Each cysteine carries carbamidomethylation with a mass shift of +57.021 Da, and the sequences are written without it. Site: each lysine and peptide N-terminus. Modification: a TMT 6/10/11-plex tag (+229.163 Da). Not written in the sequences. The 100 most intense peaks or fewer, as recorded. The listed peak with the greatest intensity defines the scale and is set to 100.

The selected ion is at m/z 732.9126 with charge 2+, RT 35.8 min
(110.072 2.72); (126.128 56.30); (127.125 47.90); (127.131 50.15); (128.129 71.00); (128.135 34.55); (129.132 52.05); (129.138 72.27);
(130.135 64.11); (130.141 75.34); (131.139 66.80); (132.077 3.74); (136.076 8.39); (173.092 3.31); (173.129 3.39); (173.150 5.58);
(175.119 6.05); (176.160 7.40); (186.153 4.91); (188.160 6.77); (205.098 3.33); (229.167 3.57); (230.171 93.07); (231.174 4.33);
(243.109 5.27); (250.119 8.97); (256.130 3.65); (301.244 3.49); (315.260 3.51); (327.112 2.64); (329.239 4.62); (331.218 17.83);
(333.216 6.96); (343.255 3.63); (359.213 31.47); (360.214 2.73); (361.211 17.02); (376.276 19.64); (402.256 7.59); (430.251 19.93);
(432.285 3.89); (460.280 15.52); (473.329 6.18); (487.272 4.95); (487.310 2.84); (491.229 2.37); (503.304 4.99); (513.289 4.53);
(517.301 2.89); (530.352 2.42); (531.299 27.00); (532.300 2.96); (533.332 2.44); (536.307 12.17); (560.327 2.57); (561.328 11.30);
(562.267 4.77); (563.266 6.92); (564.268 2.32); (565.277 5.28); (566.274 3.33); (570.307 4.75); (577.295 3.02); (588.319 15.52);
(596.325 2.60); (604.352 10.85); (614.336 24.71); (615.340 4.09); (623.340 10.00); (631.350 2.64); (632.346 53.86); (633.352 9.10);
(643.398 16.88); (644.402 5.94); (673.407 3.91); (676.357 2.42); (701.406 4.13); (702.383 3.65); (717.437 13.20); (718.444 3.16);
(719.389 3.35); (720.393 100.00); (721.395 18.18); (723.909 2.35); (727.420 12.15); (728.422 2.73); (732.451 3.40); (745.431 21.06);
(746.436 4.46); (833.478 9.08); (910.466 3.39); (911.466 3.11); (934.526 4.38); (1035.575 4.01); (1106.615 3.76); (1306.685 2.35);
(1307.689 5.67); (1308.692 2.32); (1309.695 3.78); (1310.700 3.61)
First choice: EATTIPSCK, probability 0.99
Elemental formula: C57[13C]8H111N13[15N]2O20S
Monoisotopic mass: 1463.8060 Da
Precursor error: +3.2 ppm
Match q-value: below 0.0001
Source protein: Nascent polypeptide-associated complex subunit alpha, muscle-specific form (Naca, P70670)
Species: Mus musculus
Order not shown by the fragments: none
Peaks accounted for: y1 = 376.276 | y2 = 536.307 | y3 = 623.340 | y4 = 720.393 | y5 = 833.478 | y6 = 934.526 | y7 = 1035.575 | y8 = 1106.615 | b1 = 359.213 | b2 = 430.251 | b3 = 531.299 | b4 = 632.346 | b5 = 745.431 | y4-H2O = 702.383 | b3-H2O = 513.289 | b4-H2O = 614.336 | b5-H2O = 727.420 | a1 = 331.218 | a2 = 402.256 | a3 = 503.304 | a4 = 604.352 | a5 = 717.437 | prec-H2O 2+ = 723.909 | int AT = 173.092 | tag ion = 230.171 | tag reporter = 126.128 | tag reporter = 127.125 | tag reporter = 127.131 | tag reporter = 128.129 | tag reporter = 128.135 | tag reporter = 129.132 | tag reporter = 129.138 | tag reporter = 130.135 | tag reporter = 130.141 | tag reporter = 131.139 | tag ion isotope = 231.174 | b1 isotope = 360.214 | b3 isotope = 532.300 | b4-H2O isotope = 615.340 | b4 isotope = 633.352 | a5 isotope = 718.444 | y4 isotope = 721.395 | b5-H2O isotope = 728.422 | b5 isotope = 746.436

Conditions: This sample is of Mus musculus origin. Recorded for this sample: material: skeletal muscle. Digestion protease: trypsin. Mass spectrometer: Q Exactive HF.